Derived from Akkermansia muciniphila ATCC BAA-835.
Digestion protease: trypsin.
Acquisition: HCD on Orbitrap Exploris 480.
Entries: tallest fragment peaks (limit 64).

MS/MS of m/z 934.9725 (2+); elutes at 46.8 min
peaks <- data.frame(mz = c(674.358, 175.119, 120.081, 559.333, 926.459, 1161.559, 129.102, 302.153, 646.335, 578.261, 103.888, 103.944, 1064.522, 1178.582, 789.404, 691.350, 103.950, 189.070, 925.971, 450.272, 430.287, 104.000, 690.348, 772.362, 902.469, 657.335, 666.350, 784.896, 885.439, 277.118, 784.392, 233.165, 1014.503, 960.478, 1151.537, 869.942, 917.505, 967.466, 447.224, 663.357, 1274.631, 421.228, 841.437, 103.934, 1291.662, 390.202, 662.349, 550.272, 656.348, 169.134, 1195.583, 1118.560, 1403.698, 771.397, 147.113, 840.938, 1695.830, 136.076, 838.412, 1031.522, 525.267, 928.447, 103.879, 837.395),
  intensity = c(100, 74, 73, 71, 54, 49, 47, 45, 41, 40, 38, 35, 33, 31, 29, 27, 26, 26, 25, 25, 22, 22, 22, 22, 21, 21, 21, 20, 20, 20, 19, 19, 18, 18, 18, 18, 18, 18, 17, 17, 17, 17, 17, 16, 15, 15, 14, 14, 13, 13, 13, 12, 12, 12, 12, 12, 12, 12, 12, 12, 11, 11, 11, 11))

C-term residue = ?
The residue is arginine (R).

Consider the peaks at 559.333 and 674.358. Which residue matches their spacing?
The gap is 115.025, which matches aspartate (D), residue mass 115.027.

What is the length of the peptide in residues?
The peptide is 15 residues long.

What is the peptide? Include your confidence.
MGLFEIFEIDDEVRR
Match confidence: strong

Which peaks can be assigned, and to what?
mz,ion
120.081,imm F
175.119,y1
189.070,b2
277.118,internal-FE
302.153,b3
390.202,internal-LFE
430.287,y3
447.224,internal-GLFE
550.272,a5
559.333,y4
578.261,b5
646.335,y10(2+)
656.348,y5-H2O
657.335,y5-NH3
663.357,a6
674.358,y5
691.350,b6
772.362,y6-NH3
784.392,y12(2+)
784.896,y12(2+) isotope
838.412,b7
840.938,y13(2+)
841.437,y13(2+) isotope
885.439,y7-NH3
902.469,y7
925.971,p-H2O(2+)
926.459,p-NH3(2+)
967.466,b8
1031.522,y8
1161.559,y9-NH3
1178.582,y9
1195.583,b10
1274.631,y10-NH3
1291.662,y10
1403.698,y11-NH3